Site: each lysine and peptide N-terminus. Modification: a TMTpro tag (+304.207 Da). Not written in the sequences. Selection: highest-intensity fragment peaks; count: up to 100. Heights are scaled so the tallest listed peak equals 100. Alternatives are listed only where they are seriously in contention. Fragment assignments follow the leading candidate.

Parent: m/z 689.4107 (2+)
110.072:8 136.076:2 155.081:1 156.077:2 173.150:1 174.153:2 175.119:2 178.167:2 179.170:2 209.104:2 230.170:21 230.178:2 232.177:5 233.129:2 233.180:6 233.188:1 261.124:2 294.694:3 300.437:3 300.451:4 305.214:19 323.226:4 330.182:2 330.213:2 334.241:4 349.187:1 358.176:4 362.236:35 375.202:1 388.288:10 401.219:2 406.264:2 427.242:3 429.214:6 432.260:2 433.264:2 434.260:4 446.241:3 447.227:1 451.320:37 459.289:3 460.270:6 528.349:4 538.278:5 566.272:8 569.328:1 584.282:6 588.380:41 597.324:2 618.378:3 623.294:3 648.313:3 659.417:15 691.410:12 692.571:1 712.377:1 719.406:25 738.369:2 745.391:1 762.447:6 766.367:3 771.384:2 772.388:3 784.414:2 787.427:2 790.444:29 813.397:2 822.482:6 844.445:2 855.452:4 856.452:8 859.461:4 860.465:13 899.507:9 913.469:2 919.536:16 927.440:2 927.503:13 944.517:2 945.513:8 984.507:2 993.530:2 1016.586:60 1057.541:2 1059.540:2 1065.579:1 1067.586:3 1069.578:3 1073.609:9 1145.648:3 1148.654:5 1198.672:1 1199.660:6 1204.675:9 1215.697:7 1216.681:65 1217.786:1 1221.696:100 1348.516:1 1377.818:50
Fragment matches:
m/z 451.32: y1 +K
m/z 588.38: y2 +H
m/z 659.42: y3 +A
m/z 822.48: y4 +Y
m/z 919.54: y5 +P
m/z 460.27: y5²⁺
m/z 1016.59: y6 +P
m/z 362.24: b1 +G
m/z 459.29: b2 +P
m/z 719.41: b4 +PY
m/z 790.44: b5 +A
m/z 927.50: b6 +H
m/z 334.24: a1
m/z 528.35: a3
m/z 691.41: a4
m/z 762.45: a5
m/z 899.51: a6
m/z 1377.82: prec
m/z 358.18: int(PPY)
m/z 429.21: int(PPYA)
m/z 566.27: int(PPYAH)
m/z 110.07: immonium H
m/z 136.08: immonium Y
m/z 305.21: whole tag
Plausible peptides:
- GPPYAHK (confidence 99%)
Chemical formula: C52[13C]14H102N12[15N]4O15; Calculated monoisotopic mass: 1376.8062 Da; Precursor mass error: +0.5 ppm; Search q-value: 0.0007; Residues whose order the peaks leave open: none

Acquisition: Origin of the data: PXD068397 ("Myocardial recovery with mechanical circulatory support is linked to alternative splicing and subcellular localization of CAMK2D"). The biological material was derived from Homo sapiens. Proteolysis: trypsin. The instrument was Q Exactive HF-X. Processing: isotope clusters collapsed and converted to charge 1; other peaks left as measured.